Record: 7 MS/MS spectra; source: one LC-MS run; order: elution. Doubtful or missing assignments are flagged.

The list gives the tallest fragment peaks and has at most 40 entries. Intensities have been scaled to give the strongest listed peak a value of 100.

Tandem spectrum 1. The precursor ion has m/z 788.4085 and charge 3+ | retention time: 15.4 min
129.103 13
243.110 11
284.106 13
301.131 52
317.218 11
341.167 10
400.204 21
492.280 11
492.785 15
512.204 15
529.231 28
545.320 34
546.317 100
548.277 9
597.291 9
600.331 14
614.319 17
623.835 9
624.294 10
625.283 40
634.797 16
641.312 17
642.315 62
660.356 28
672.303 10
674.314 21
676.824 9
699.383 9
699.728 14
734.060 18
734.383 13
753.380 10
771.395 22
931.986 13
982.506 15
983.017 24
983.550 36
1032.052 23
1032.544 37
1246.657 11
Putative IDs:
- YHVTGLTHGEN(deam)GLPTGKPEVAGK - tentative
Matched peaks:
* 301.131 = b2+
* 625.283 = b12-H2O++
* 983.550 = y10+
* 1032.052 = y21++
* 400.204 = b3+
* 982.506 = y20++
* 600.331 = y6+
* 931.986 = y19++
* 129.103 = y1-H2O+
* 492.280 = y10++

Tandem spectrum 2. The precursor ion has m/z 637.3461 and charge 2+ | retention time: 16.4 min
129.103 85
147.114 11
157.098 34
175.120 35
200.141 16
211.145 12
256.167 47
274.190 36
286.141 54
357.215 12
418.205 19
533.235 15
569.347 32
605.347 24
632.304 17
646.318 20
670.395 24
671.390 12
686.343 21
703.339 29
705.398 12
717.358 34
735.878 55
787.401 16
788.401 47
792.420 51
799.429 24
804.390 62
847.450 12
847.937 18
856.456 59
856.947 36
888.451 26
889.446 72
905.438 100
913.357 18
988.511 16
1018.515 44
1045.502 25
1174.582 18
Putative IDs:
- VGVLTTANEDVR - confident
Backbone bonds with an ion: 8 of 11; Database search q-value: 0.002; Peptide ends: one end was not made by the enzyme
Matched peaks:
* 905.438 = y8+
* 129.103 = a2+
* 804.390 = y7+
* 256.167 = b3+
* 1018.515 = y9+
* 274.190 = y2+
* 175.120 = y1+
* 157.098 = b2+
* 703.339 = y6+
* 632.304 = y5+

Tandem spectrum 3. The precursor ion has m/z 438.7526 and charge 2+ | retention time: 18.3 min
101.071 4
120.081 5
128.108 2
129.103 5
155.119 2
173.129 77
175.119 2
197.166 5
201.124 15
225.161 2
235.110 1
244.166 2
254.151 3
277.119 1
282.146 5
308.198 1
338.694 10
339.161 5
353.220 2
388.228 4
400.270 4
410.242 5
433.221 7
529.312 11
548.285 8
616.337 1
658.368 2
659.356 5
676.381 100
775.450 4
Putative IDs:
- TVFERPK - confident
Backbone bonds with an ion: 5 of 6; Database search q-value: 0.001; Peptide ends: one end was not made by the enzyme
Matched peaks:
* 676.381 = y5+
* 173.129 = a2+
* 201.124 = b2+
* 529.312 = y4+
* 338.694 = y5++
* 433.221 = int(FER)
* 659.356 = y5-NH3+
* 129.103 = y1-H2O+
* 120.081 = F immonium
* 400.270 = y3+
* 388.228 = y6++
* 775.450 = y6+
* 244.166 = y2+
* 658.368 = y5-H2O+
* 277.119 = int(FE)

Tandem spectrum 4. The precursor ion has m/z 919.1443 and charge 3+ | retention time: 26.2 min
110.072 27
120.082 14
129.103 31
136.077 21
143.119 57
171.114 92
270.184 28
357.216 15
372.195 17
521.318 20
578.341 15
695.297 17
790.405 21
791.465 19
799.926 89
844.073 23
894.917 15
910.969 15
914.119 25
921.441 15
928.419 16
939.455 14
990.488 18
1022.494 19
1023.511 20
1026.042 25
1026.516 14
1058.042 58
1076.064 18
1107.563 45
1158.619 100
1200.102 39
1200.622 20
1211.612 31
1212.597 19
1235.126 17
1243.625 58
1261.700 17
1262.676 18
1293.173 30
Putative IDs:
- AVVSGQVADVQAVTDKTVN(deam)QYSVTM(ox)K - doubtful
- AVVSGQVADVQAVTDKTVNQ(deam)YSVTM(ox)K - doubtful
- AVVSGQVADVQ(deam)AVTDKTVNQYSVTM(ox)K - doubtful
Matched peaks, taking the likeliest candidate:
* 171.114 = b2+
* 1058.042 = y19++
* 1243.625 = y23++
* 143.119 = a2+
* 1107.563 = y20++
* 1200.102 = y22++
* 1211.612 = y23-CH4SO++
* 129.103 = y1-H2O+
* 1293.173 = y24++
* 270.184 = b3+
* 136.077 = Y immonium
* 1022.494 = y18++
* 1235.126 = y23-NH3++
* 357.216 = b4+

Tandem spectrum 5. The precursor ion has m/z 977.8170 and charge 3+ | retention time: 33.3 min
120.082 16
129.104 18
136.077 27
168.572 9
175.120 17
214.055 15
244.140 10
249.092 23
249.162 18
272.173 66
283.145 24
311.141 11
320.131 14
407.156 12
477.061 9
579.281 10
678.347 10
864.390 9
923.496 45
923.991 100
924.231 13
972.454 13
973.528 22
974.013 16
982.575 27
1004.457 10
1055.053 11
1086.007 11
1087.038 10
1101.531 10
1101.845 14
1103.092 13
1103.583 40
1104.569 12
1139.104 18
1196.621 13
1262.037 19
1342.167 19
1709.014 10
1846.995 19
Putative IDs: no confident match

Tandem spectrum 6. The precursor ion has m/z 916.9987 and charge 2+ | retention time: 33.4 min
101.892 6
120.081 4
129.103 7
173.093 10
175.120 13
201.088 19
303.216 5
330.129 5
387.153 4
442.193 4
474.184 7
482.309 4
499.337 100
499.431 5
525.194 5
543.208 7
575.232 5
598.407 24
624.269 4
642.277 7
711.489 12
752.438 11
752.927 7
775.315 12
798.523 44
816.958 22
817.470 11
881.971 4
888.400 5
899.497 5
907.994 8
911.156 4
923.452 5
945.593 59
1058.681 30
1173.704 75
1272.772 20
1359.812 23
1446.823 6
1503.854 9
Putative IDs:
- AEEGSSVDLFSLVPVKR - confident
Backbone bonds with an ion: 14 of 16; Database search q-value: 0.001; Peptide ends: one end was not made by the enzyme
Matched peaks:
* 499.337 = y4+
* 1173.704 = y10+
* 945.593 = y8+
* 798.523 = y7+
* 1058.681 = y9+
* 598.407 = y5+
* 1359.812 = y12+
* 816.958 = y15++
* 1272.772 = y11+
* 201.088 = b2+
* 175.120 = y1+
* 775.315 = b8+
* 711.489 = y6+
* 752.438 = y14++
* 173.093 = a2+
* 1503.854 = y14+
* 907.994 = parent-H2O++
* 543.208 = b6-H2O+
* 642.277 = b7-H2O+
* 474.184 = b5+
* 1446.823 = y13+
* 888.400 = b9+
* 303.216 = y2+
* 330.129 = b3+
* 120.081 = F immonium
* 387.153 = b4+
* 482.309 = y4-NH3+

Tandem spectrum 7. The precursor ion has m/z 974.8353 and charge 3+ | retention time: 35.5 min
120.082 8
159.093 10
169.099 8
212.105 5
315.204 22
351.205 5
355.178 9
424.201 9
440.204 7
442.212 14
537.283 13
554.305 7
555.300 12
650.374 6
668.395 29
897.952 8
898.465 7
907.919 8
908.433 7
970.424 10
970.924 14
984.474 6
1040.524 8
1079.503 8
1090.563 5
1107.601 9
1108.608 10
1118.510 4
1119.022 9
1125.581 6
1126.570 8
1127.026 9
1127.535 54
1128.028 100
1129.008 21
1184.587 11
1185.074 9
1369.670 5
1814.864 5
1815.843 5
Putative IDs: no confident match

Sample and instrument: organism=Acididesulfobacillus acetoxydans. Recorded for this sample: strain: DSM 29876; material: cells; medium: anoxic basal medium with glycerol and yeast extract; time: mid-exponential phase; treatment: nitrate as electron acceptor (20 mM nitrate). Cleaved with trypsin. Instrument and fragmentation method: Orbitrap Exploris 480, HCD.